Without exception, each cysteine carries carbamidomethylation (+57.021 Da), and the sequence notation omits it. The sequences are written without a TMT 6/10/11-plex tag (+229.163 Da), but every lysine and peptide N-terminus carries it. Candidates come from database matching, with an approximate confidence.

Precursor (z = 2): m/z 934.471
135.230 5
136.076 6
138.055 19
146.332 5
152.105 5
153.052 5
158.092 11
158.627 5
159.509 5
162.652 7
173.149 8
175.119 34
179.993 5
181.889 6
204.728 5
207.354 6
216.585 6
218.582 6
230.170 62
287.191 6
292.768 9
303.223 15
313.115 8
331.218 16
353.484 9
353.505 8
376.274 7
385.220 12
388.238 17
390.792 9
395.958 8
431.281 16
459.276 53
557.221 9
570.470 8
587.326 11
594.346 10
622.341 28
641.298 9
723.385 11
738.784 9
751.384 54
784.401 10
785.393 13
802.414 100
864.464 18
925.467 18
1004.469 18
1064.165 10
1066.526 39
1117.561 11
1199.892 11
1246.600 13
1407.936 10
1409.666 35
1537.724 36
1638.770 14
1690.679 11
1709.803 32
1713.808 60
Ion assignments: 175.12: y1 +R, 587.33: y7, 802.41: y9 +QS, 1004.47: y11 +SD, 1117.56: y12 +I, 1246.60: y13 +E, 1409.67: y14 +Y, 1537.72: y16 +GA, 331.22: b1 +T, 388.24: b2 +G, 459.28: b3 +A, 622.34: b4 +Y, 751.38: b5 +E, 864.46: b6 +I, 1066.53: b8 +SD, 158.09: y1-NH3, 385.22: y4-NH3, 784.40: y9-H2O, 785.39: y9-NH3, 303.22: a1, 431.28: a3, 594.35: a4, 723.39: a5, 925.47: p-H2O^2, 136.08: immonium Y, 230.17: whole tag
Call: TGAYEISDQSGGAGGLR
How sure: 0.99
Bonds covered: 9 of 16
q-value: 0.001
Protein: Transmembrane emp24 domain-containing protein 10 (TMED10, P49755)
Residues: 55-71
Species: Homo sapiens
Precursor neutral mass: 1866.927 Da
Termini: one end was not made by the enzyme

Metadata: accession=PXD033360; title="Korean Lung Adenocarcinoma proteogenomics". Taxon: Homo sapiens. Sample details: material: lung tissue; clinical group: never-smoker lung adenocarcinoma without EGFR or ALK alteration; extract: tryptic peptides, high-pH reversed-phase fraction, global proteome; fraction: 23. Proteins were proteolysed with trypsin. Mass spectrometer Q Exactive, fragmentation HCD.